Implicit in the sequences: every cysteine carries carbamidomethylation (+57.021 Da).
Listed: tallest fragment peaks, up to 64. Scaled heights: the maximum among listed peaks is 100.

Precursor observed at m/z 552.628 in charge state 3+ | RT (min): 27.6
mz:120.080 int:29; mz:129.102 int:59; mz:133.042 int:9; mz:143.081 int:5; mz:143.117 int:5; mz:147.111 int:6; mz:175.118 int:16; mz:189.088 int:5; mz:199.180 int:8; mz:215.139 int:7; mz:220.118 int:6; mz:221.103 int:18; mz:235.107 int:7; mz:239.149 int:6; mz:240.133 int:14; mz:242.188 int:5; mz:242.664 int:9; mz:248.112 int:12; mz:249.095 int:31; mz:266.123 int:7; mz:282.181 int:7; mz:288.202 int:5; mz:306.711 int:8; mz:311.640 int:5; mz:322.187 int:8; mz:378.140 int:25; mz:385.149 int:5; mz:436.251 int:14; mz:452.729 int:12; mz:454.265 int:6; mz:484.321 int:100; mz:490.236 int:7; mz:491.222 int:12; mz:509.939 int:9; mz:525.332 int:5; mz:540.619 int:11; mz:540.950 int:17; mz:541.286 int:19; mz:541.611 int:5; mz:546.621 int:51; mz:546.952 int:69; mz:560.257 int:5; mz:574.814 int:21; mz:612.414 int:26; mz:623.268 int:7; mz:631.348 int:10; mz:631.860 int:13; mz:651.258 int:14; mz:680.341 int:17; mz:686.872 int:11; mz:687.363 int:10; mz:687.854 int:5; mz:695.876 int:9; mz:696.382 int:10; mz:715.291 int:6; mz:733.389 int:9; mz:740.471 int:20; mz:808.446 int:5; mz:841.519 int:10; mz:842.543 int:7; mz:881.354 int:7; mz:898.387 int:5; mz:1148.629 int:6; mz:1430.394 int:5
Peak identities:
175.118  y1
288.202  y2
484.321  y4
242.664  y4^2+
612.414  y5
306.711  y5^2+
740.471  y6
841.519  y7
1148.629  y9
574.814  y9^2+
631.348  y10^2+
695.876  y11^2+
509.939  y12^3+
266.123  b2
686.872  y11-H2O^2+
687.363  y11-NH3^2+
248.112  b2-H2O
249.095  b2-NH3
378.140  b3-NH3
490.236  b4-H2O
491.222  b4-NH3
651.258  b5-NH3
898.387  b7-H2O
546.621  prec-H2O^3+
546.952  prec-NH3^3+
120.080  imm(F)
133.042  imm(C(cam))
696.382  y11^2+ 13C
Candidate: QHEICFTQKPVLR (firm)
PTMs: only the fixed ones | Molecular formula: C73H118N22O20S | Explained intensity: 61% | Backbone bonds with an ion: 10 of 12 | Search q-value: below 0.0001 | Taxon: Caenorhabditis elegans | Observed mass: 1654.862 Da

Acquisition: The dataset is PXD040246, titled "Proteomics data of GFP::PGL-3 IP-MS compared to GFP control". Sample source (organism): Caenorhabditis elegans. Sample details: material: embryos; treatment: heat stress (26 °C); extract: GFP-Trap immunoprecipitation. Digest: trypsin. Instrument = Orbitrap Exploris 480; fragmentation = HCD.